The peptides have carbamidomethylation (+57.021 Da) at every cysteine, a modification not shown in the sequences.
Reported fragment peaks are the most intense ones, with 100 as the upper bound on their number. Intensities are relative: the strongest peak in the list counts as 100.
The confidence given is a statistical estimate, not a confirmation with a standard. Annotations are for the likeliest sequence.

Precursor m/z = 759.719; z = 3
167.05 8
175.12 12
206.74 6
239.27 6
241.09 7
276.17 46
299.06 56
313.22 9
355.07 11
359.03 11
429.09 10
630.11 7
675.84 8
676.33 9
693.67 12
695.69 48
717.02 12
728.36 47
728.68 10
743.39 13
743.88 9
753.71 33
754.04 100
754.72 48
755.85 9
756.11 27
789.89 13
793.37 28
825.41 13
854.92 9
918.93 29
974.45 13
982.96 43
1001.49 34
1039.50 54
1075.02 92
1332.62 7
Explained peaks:
mz,ion
175.12,y1
276.17,y2
313.22,b3
675.84,y12^2+
717.02,y19^3+
753.71,precursor-18^3+
754.04,precursor-17^3+
789.89,y14^2+
793.37,y7
918.93,y16^2+
974.45,y17-17^2+
982.96,y17^2+
1001.49,b18^2+
1039.50,y18^2+
1075.02,y19^2+
Peptide candidates:
* KALQEEIDRESGKTEASETR (prob. 90%)
Share of listed intensity explained: 58% | From protein: Lysine-rich nucleolar protein 1 (KNOP1, Q1ED39) | Location: 333-352

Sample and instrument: organism=Homo sapiens. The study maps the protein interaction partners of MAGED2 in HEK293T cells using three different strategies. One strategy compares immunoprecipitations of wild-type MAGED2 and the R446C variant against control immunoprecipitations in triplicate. Sample details: strain: HEK293T; material: cells. Proteolysis: trypsin. Precursors were fragmented using HCD.